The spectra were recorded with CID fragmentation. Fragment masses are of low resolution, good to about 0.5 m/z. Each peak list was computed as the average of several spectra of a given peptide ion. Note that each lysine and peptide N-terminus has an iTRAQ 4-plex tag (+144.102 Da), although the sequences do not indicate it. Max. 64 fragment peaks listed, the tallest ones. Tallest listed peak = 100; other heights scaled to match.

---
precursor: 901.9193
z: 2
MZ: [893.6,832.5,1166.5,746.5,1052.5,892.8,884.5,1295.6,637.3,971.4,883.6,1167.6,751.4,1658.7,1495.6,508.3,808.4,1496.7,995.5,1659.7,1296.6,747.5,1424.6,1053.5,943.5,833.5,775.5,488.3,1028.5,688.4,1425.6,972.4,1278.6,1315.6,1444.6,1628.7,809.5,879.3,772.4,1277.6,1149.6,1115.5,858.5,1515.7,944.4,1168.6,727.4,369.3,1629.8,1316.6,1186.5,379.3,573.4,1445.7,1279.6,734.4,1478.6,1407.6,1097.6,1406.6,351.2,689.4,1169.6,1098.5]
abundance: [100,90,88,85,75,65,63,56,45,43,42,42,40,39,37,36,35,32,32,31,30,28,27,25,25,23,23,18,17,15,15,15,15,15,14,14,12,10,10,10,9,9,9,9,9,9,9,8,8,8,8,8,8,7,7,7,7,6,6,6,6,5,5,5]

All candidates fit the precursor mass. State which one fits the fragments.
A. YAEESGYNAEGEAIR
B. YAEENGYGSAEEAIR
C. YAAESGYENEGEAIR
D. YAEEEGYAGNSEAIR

B

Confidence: 0.99
Ion assignments:
a2	351.2
y4	488.3
b3	508.3
b4	637.3
y6	688.4
y6+i	689.4
b5-NH3	734.4
b5	751.4
y7	775.5
b6	808.4
b6+i	809.5
y8	832.5
y8+i	833.5
precursor-H2O²⁺	892.8
a7	943.5
b7	971.4
b7+i	972.4
y9	995.5
b8	1028.5
y10	1052.5
y10+i	1053.5
b9-H2O	1097.6
b9	1115.5
y11-NH3	1149.6
y11	1166.5
y11+i	1167.6
b10	1186.5
y12-H2O	1277.6
y12-NH3	1278.6
y12-NH3+i	1279.6
y12	1295.6
y12+i	1296.6
b11	1315.6
b11+i	1316.6
y13-H2O	1406.6
y13-NH3	1407.6
y13	1424.6
y13+i	1425.6
b12	1444.6
b12+i	1445.7
y14-NH3	1478.6
y14	1495.6
y14+i	1496.7
b13	1515.7
b14	1628.7
b14+i	1629.8